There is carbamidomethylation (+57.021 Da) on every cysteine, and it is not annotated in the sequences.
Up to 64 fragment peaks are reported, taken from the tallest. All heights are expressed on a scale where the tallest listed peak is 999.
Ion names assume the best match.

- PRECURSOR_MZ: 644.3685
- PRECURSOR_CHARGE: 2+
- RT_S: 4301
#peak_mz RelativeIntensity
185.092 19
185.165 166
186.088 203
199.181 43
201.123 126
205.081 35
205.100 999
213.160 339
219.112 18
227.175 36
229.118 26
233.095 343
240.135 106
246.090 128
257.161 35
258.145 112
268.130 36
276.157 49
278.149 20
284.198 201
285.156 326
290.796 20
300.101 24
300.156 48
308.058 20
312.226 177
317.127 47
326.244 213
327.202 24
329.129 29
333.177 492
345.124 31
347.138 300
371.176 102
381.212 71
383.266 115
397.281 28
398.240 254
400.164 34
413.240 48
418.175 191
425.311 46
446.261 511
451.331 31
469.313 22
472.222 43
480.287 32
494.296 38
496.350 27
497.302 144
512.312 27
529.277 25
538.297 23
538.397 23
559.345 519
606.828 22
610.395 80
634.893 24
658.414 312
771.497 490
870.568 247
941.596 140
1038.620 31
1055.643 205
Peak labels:
276.157: y2 +EK
333.177: y3 +G
446.261: y4 +L
559.345: y5 +L
658.414: y6 +V
771.497: y7 +L
870.568: y8 +V
941.596: y9 +A
1055.643: y10 +N
233.095: b2 +TM
347.138: b3 +N
418.175: b4 +A
258.145: y2-H2O
1038.620: y10-NH3
329.129: b3-H2O
400.164: b4-H2O
205.100: a2
185.165: internal-VL-CO
186.088: internal-NA
199.181: internal-LL-CO
213.160: internal-VL
227.175: internal-LL
246.090: internal-MN
284.198: internal-AVL
285.156: internal-NAV
300.156: internal-LGE
312.226: internal-VLV
317.127: internal-MNA
326.244: internal-LVL
383.266: internal-AVLV
398.240: internal-NAVL
413.240: internal-LLGE
425.311: internal-VLVL
First choice: TMNAVLVLLGEK 99%
PTMs: none | Molecular formula: C57H102N14O17S | Calculated monoisotopic mass: 1286.7268 Da | Mass error: -3.4 ppm | Cleavages seen: 9 of 11 | Protein match: Dynein heavy chain (LMXM_14_1060, E9APV2) | Protein positions: 2757-2768 | Order not fixed by the main ion series: T1-M2, E11-K12

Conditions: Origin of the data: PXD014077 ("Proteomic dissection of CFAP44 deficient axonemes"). Source organism: Leishmania mexicana MHOM/GT/2001/U1103. Recorded for this sample: strain: MHOM/GT/2001/U1103 Cas9 T7; material: flagellar skeletons (axonemes) of promastigotes; genotype: parental (Cas9 T7); extract: detergent- and salt-insoluble flagellar skeleton fraction. The peptides result from digestion with trypsin. The fragmentation method was HCD, and the measurements were made on Q Exactive.